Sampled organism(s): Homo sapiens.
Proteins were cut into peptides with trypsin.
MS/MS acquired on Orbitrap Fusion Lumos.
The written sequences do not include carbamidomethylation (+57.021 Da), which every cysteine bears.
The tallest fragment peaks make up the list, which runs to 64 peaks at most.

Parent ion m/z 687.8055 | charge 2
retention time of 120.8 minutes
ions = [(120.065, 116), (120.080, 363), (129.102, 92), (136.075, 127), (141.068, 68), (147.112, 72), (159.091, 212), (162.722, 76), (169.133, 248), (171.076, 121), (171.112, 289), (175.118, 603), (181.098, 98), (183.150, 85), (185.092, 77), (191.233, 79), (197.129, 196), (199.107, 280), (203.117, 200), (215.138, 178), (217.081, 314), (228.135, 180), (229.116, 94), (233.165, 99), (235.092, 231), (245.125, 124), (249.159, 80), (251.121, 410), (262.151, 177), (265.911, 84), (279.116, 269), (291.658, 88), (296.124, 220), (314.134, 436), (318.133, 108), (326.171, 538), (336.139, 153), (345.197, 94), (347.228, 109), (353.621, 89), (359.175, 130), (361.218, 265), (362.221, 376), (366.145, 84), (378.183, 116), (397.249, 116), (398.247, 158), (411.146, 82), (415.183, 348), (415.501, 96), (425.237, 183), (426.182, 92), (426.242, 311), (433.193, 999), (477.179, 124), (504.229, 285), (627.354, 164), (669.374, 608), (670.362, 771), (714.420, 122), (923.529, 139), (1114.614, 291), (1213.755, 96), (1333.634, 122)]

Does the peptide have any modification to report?
No, none to report.

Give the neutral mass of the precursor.
1373.596 Da, i.e. (m/z − 1.00728) × 2.

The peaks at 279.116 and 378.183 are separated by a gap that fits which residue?
For a gap of 99.067, the match is valine (V), with residue mass 99.068.

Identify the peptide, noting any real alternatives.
{"FMVQSMFAPTDT": "99%"}

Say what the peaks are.
| m/z | ion |
|---|---|
| 120.065 | y1 |
| 120.080 | Imm-F |
| 217.081 | y2-H2O |
| 235.092 | y2 |
| 251.121 | a2 |
| 279.116 | b2 |
| 296.124 | internal PTD-H2O |
| 314.134 | internal PTD |
| 318.133 | y3-H2O |
| 336.139 | y3 |
| 359.175 | internal MVQ |
| 366.145 | internal SMF |
| 378.183 | b3 |
| 415.183 | y4-H2O |
| 433.193 | y4 |
| 504.229 | y5 |

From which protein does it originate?
Vesicle-associated membrane protein-associated protein B/C (VAPB, O95292), residues 88 to 99.